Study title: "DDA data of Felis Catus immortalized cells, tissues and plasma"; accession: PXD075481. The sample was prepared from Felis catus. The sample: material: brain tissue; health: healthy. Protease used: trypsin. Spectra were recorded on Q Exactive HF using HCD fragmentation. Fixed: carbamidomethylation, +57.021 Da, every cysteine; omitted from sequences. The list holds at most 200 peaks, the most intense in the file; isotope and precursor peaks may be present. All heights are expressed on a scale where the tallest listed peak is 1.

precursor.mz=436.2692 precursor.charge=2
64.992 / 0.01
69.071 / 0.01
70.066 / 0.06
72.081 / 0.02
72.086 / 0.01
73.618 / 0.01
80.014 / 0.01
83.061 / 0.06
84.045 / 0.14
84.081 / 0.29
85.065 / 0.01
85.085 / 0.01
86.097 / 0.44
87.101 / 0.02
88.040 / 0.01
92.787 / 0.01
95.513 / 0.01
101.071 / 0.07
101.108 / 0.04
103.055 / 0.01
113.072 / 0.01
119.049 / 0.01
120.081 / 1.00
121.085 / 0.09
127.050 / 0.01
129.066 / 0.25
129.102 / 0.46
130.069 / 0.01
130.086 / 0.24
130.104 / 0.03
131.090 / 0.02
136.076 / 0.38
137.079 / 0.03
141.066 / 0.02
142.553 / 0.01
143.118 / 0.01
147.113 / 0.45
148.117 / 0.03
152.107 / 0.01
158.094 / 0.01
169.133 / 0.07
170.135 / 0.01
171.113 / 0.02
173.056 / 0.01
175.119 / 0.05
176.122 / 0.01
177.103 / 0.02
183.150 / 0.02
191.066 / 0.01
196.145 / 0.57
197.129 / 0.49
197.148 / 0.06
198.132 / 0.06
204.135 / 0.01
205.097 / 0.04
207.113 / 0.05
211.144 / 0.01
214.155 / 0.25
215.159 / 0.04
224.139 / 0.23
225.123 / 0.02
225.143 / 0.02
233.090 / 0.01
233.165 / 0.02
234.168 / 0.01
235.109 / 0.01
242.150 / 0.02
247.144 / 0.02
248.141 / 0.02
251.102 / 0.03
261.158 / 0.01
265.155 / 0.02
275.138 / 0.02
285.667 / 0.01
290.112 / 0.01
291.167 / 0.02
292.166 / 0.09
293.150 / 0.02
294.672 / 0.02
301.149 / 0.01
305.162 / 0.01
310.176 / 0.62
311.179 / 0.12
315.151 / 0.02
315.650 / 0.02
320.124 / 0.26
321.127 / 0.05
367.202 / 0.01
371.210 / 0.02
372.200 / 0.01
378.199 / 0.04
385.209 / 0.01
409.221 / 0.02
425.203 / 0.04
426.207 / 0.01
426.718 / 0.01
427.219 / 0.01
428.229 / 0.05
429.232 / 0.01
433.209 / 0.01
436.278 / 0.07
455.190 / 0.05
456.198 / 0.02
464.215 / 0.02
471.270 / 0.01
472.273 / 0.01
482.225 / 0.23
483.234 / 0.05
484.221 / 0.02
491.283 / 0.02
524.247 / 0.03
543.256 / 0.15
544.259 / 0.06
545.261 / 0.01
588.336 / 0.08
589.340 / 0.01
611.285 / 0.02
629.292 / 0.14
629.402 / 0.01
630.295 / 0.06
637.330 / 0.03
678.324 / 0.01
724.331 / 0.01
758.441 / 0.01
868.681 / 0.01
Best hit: LGLPLSSGK
Probability correct: 0.99
Mods: none
Molecular formula: C39H70N10O12
Monoisotopic mass: 870.5175 Da
Intensity explained: 26%
Backbone bonds with an ion: 8 of 8
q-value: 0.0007
Explained peaks:
147.113: y1+
204.135: y2+
291.167: y3+
378.199: y4+
491.283: y5+
588.336: y6+
294.672: y6++
758.441: y8+
171.113: b2+
129.102: y1-H2O+
130.086: y1-NH3+
285.667: y6-H2O++
371.210: y8-NH3++
143.118: a2+
70.066: P immonium
84.081: K-NH3 immonium
86.097: L/I immonium
101.108: K immonium
85.085: K-NH3 immonium M+1
87.101: L/I immonium M+1
130.104: y1-H2O+ M+1
131.090: y1-NH3+ M+1
148.117: y1+ M+1
589.340: y6+ M+1
Probable second peptide in the scan: QIFGDYK, 2+, precursor 435.72. Ions: b2+ 242.150, y2+ 310.176, y3+ 425.203, y4+ 482.225, y5+ 629.292, b6+ 724.331